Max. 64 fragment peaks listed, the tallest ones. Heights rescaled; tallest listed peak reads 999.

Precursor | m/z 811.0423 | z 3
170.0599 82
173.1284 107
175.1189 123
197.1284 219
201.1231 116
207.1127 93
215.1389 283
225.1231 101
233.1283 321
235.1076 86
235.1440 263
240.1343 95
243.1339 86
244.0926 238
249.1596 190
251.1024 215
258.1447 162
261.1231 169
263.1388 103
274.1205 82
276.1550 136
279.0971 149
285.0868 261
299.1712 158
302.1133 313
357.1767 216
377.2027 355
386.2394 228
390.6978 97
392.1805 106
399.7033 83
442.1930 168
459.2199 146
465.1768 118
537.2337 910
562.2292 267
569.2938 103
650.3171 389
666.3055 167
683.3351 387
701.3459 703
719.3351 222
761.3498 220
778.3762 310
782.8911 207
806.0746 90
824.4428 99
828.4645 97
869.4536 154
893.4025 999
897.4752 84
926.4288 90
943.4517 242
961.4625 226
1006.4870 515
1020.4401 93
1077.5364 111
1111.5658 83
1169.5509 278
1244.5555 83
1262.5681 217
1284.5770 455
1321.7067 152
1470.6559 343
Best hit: EIKTDNPYWDYLDQIC(+57.02)TEK
Probability correct: 99%
Modifications: carbamidomethylation on C16; Formula: C108H159N25O37S; Calculated mass: 2430.1049 Da; Precursor error: +0.1 ppm; Intensity explained: 72%; Backbone bonds with an ion: 13 of 18; Protein match: Exported protein (VSAL_II0968, B6ESN1); Protein positions: 31-49; Taxon: Aliivibrio salmonicida; Precursor neutral mass: 2430.105 Da; Residues the ladder does not order: E1-I2, K3-N6, E18-K19
Peak annotations:
170.0599 82 ?
173.1284 107 ?
175.1189 123 ?
197.1284 219 ?
201.1231 116 ?
207.1127 93 ?
215.1389 283 a(2)+
225.1231 101 b(2)-H2O+
233.1283 321 int PY-CO
235.1076 86 ?
235.1440 263 ?
240.1343 95 ?
243.1339 86 b(2)+
244.0926 238 int DQ
249.1596 190 ?
251.1024 215 int DY-CO
258.1447 162 y(2)-H2O+
261.1231 169 int PY
263.1388 103 ?
274.1205 82 int IC(+57.02)
276.1550 136 y(2)+
279.0971 149 int DY
285.0868 261 ?
299.1712 158 ?
302.1133 313 int WD
357.1767 216 int LDQ
377.2027 355 y(3)+
386.2394 228 ?
390.6978 97 b(7)-H2O++
392.1805 106 int DYL
399.7033 83 b(7)++
442.1930 168 ?
459.2199 146 int KTDN
465.1768 118 int YWD
537.2337 910 y(4)+
562.2292 267 int PYWD
569.2938 103 b(5)-H2O+
650.3171 389 y(5)+
666.3055 167 ?
683.3351 387 b(6)-H2O+
701.3459 703 b(6)+
719.3351 222 ?
761.3498 220 y(6)-NH3+
778.3762 310 y(6)+
782.8911 207 ?
806.0746 90 ?
824.4428 99 ?
828.4645 97 ?
869.4536 154 ?
893.4025 999 y(7)+
897.4752 84 ?
926.4288 90 ?
943.4517 242 b(8)-H2O+
961.4625 226 b(8)+
1006.4870 515 y(8)+
1020.4401 93 ?
1077.5364 111 ?
1111.5658 83 ?
1169.5509 278 y(9)+
1244.5555 83 b(10)-H2O+
1262.5681 217 b(10)+
1284.5770 455 y(10)+
1321.7067 152 ?
1470.6559 343 y(11)+

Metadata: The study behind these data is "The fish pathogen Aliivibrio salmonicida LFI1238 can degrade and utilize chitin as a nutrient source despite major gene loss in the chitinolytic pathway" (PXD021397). The sample was sourced from Aliivibrio salmonicida LFI1238. The sample: strain: LFI1238; medium: minimal medium with 1% beta-chitin as sole carbon source; time: mid-exponential phase. The proteins had been digested by trypsin. Instrument and fragmentation method: Q Exactive, HCD.